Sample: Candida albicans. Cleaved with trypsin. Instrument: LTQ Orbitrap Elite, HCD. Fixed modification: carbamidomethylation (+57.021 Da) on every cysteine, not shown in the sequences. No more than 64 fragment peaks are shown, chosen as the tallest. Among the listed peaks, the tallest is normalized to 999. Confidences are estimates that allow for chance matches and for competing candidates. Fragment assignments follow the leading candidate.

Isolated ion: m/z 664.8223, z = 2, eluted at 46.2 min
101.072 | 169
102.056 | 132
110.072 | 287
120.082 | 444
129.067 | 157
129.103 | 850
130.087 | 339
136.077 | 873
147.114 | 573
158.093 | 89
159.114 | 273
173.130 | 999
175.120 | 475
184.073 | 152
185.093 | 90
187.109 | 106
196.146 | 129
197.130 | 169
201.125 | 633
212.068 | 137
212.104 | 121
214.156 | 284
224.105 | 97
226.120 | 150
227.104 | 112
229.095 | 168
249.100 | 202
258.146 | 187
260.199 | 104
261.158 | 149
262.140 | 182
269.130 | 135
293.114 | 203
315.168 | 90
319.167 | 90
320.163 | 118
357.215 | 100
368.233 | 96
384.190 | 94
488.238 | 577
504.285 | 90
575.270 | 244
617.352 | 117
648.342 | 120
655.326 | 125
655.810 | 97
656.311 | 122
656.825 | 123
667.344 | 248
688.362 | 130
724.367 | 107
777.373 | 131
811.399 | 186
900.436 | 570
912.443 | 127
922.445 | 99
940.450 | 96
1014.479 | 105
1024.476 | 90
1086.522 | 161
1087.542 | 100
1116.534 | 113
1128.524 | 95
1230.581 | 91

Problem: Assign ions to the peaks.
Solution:
| m/z | ion |
|---|---|
| 102.056 | immonium E |
| 129.103 | y1-H2O+ |
| 130.087 | y1-NH3+ |
| 147.114 | y1+ |
| 173.130 | a2+ |
| 201.125 | b2+ |
| 262.140 | y2+ |
| 315.168 | b3+ |
| 488.238 | y4+ |
| 575.270 | y5+ |
| 656.311 | p-NH3++ |
| 688.362 | y6+ |
| 900.436 | y8+ |
| 1014.479 | y9+ |
| 1128.524 | y10+ |

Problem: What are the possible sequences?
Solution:
  SLNNPDLSPEDK - 0.99

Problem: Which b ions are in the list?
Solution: b2 and b3.

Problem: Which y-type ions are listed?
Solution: y1, y2, y4, y5, y6, y8, y9 and y10.